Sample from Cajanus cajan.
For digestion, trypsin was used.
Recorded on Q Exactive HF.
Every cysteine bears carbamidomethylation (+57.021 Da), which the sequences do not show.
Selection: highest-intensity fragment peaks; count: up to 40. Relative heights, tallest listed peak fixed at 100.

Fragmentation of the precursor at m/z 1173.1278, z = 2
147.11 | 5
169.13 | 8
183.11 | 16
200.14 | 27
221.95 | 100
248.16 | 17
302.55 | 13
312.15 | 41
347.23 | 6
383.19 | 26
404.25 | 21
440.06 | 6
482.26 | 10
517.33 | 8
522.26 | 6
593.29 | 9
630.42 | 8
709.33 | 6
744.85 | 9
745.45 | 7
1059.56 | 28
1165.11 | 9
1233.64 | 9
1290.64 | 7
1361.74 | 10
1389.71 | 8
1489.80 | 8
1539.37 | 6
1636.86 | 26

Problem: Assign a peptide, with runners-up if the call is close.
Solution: QVPVDAVFQKDEMIDIIGVTK (confidence 0.99)

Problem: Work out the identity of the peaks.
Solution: {"312.15": "internal-PVD", "1059.56": "y19++", "200.14": "a2+", "1636.86": "y14+", "383.19": "internal-PVDA", "404.25": "y4+", "248.16": "y2+", "482.26": "internal-PVDAV", "1361.74": "y12+", "1233.64": "y11+", "593.29": "b6-NH3+", "630.42": "y6+", "1489.80": "y13+", "517.33": "y5+", "745.45": "y7+", "522.26": "b5-NH3+", "347.23": "y3+", "147.11": "y1+"}

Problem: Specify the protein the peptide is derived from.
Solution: 60S ribosomal protein L3 (KK1_027637, A0A151S761), residues 205 to 225.